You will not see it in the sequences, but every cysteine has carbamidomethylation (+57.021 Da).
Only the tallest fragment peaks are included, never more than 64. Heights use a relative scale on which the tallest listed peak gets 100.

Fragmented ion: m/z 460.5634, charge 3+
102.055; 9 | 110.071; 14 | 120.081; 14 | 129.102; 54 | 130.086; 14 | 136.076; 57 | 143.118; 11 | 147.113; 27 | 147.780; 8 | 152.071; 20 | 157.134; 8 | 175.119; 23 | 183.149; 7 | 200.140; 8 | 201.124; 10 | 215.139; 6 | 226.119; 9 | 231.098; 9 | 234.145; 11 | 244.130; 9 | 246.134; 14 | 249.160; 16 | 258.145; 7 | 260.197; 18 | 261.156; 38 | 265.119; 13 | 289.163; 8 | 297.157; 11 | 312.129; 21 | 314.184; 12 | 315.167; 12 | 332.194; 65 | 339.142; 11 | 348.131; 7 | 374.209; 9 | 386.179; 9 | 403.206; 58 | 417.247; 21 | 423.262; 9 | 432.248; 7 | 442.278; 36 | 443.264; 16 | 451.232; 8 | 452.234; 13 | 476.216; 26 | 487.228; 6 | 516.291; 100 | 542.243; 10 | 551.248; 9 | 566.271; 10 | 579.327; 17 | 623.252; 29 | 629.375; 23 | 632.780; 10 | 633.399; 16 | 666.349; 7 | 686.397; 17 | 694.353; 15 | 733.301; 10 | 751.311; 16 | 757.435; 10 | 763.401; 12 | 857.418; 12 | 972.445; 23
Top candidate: TPNYM[+15.9949]AGIINNR
Confidence in the match: high
Modified residues: oxidation on M5
Formula: C58H94N18O19S
Mass error: +1.5 ppm
Intensity explained: 34%
Observed mass: 1378.668 Da
Residues the ladder does not order: T1-Y4
Fragment matches: imm(Y) 136.076, y1 175.119, y2 289.163, y3-NH3 386.179, y3 403.206, b4 476.216, y4 516.291, b5 623.252, y5 629.375, y6 686.397, b7-H2O 733.301, b7 751.311, y7 757.435

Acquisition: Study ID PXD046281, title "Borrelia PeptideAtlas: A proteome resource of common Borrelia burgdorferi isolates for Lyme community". Organism of origin: Borreliella burgdorferi. The sample: run type: fraction series; strain: B31-5A4; extract: total proteome, high pH reversed-phase fractionation; fraction: fraction 10.